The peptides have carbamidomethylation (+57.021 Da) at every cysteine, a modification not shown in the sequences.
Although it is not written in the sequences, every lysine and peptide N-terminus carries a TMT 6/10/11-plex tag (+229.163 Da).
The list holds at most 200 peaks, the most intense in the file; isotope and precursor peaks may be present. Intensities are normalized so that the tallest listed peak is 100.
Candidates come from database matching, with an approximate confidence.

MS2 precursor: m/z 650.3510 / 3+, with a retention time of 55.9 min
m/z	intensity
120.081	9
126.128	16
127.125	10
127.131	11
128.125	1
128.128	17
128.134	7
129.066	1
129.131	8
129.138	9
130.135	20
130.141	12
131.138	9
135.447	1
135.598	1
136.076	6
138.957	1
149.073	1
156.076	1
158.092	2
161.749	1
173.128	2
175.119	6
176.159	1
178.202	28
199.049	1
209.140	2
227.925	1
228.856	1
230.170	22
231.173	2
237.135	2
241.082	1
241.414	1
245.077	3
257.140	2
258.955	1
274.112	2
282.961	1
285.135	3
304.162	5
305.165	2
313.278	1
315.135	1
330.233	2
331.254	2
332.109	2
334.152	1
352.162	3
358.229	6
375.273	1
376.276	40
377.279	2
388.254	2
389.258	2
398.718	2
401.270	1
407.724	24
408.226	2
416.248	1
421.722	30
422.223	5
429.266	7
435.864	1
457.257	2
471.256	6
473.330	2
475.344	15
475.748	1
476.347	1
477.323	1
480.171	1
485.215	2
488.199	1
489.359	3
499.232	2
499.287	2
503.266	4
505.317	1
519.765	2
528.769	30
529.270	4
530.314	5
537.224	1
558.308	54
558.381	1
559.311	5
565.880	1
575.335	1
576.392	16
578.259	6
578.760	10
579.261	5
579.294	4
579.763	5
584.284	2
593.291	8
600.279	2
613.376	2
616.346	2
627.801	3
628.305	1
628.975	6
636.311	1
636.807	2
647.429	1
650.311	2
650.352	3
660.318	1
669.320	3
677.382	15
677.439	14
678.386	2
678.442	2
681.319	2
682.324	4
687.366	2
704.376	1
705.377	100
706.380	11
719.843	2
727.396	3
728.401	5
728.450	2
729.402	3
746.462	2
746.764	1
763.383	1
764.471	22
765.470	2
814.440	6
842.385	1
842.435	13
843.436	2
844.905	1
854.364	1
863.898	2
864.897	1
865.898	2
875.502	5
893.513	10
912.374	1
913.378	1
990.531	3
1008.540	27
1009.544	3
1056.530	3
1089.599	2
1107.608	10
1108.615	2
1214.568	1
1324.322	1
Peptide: QAEFHVDESTTVK
ID confidence: 0.99
Elemental formula: C80[13C]8H139N19[15N]2O28 | Theoretical neutral mass: 1948.0308 Da | Mass error: +0.2 ppm | Intensity explained: 75% | Bonds covered: 12 of 12 | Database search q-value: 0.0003 | Taxon: Mus musculus | Precursor neutral mass: 1948.031 Da
Peak identities: 120.08 imm(F), 126.13 reporter ion, 127.13 reporter ion, 127.13 reporter ion, 128.13 reporter ion, 128.13 reporter ion, 128.13 reporter ion, 129.13 reporter ion, 129.14 reporter ion, 130.14 reporter ion, 130.14 reporter ion, 131.14 reporter ion, 209.14 int(HV-CO), 230.17 intact tag, 231.17 intact tag+i, 237.14 int(HV), 245.08 int(DE), 257.14 int(FH-CO), 285.14 int(FH), 330.23 a1, 332.11 int(DES), 352.16 int(HVD), 358.23 b1, 376.28 y1, 377.28 y1+i, 401.27 a2, 421.72 b5²⁺, 422.22 b5²⁺+i, 429.27 b2, 471.26 b6²⁺, 475.34 y2, 476.35 y2+i, 485.22 int(AEFH), 499.23 int(FHVD), 519.77 b7-H2O²⁺, 528.77 b7²⁺, 529.27 b7²⁺+i, 530.31 a3, 558.31 b3, 558.38 y3-H2O, 559.31 b3+i, 576.39 y3, 584.28 b8-H2O²⁺, 593.29 b8²⁺, 627.80 b9-H2O²⁺, 628.31 b9-H2O²⁺+i, 636.81 b9²⁺, 650.35 prec³⁺, 677.38 a4, 677.44 y4, 678.39 a4+i, 678.44 y4+i, 687.37 b4-H2O, 705.38 b4, 706.38 b4+i, 746.46 y5-H2O, 764.47 y5, 765.47 y5+i, 814.44 a5, 842.44 b5, 843.44 b5+i, 875.50 y6-H2O, 893.51 y6, 990.53 y7-H2O, 1008.54 y7, 1009.54 y7+i, 1056.53 b7, 1089.60 y8-H2O, 1107.61 y8, 1108.62 y8+i

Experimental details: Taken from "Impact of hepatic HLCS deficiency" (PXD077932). Sample species: Mus musculus. Sample conditions: run type: fraction series; material: liver; genotype: Hlcs floxed; time: 24 h fasted; tmt mix: eGFP-injected control and iCre-injected Hlcs liver knockout; fraction: 17. Digestion enzyme: trypsin. Fragmentation by HCD; spectra measured on Orbitrap Fusion Lumos.